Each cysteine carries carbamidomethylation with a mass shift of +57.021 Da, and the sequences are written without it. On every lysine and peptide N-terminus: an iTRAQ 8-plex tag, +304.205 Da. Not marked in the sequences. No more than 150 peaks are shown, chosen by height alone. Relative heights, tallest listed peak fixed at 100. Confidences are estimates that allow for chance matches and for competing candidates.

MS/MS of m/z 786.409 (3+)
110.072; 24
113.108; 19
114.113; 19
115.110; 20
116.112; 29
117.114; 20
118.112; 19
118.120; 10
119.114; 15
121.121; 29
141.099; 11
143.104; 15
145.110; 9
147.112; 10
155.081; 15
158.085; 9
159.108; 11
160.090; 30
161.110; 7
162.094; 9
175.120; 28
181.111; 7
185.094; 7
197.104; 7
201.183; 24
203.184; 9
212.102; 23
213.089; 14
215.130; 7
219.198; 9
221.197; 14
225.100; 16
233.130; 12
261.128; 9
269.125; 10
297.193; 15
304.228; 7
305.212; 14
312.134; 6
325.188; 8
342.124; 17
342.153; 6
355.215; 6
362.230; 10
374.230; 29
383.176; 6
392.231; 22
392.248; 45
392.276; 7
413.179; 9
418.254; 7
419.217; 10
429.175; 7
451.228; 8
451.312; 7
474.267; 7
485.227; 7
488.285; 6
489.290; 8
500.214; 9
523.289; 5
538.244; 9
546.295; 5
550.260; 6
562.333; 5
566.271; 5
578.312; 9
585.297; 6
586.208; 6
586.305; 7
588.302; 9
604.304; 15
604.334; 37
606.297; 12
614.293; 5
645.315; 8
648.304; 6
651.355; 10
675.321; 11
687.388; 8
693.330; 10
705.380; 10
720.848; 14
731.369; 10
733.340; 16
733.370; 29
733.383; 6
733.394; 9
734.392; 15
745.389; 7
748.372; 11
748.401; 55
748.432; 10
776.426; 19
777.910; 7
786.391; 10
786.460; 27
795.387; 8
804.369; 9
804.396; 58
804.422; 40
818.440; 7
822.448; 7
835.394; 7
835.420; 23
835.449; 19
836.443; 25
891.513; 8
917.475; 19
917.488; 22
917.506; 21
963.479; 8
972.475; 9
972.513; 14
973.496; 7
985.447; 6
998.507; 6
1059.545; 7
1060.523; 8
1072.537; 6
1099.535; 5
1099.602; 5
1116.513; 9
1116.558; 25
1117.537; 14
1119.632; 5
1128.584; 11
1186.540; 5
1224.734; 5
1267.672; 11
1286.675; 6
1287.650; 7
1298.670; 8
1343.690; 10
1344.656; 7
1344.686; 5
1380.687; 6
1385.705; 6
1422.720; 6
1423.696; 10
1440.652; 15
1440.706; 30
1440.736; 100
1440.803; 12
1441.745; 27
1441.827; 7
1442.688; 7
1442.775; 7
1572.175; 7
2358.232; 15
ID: SPDEALPGGLGSHSPYALER 99%
Modifications: only the fixed ones; Chemical formula: C96[13C]7H161N28[15N]O34; Theoretical neutral mass: 2356.1966 Da; Share of listed intensity explained: 44%; Backbone bonds with an ion: 17 of 19; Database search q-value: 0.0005; Neutral mass: 2356.205 Da
Fragment assignments:
175.120,y1
488.285,y4
651.355,y5
748.401,y6
835.420,y7
972.475,y8
1059.545,y9
1116.558,y10
1286.675,y12
1343.690,y13
1440.736,y14
392.248,b1
489.290,b2
604.334,b3
733.370,b4
804.396,b5
917.488,b6
1128.584,b9
1298.670,b11
1385.705,b12
731.369,y6-NH3
1099.535,y10-NH3
550.260,y10-NH3++
1422.720,y14-H2O
1423.696,y14-NH3
804.422,y16-NH3++
586.305,b3-H2O
212.102,internal PGG
312.134,internal SHS
325.188,internal LPGG
110.072,imm(H)
305.212,tag ion
113.108,tag reporter
114.113,tag reporter
115.110,tag reporter
116.112,tag reporter
117.114,tag reporter
118.112,tag reporter
118.120,tag reporter
119.114,tag reporter
121.121,tag reporter
1344.686,y13 iso1
1441.745,y14 iso1

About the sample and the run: The sample derives from Mus musculus. The sample: material: cultured fibroblast cells; time: 24 h treatment; medium: DMEM with 10% fetal bovine serum; mixed in run: normal NIH-3T3 and Ras-transformed NIH-3T3 cells treated with vehicle (DMSO), geldanamycin, PU-H71 or pochoxime A. Cleavage enzyme: trypsin. The instrument was TripleTOF 5600.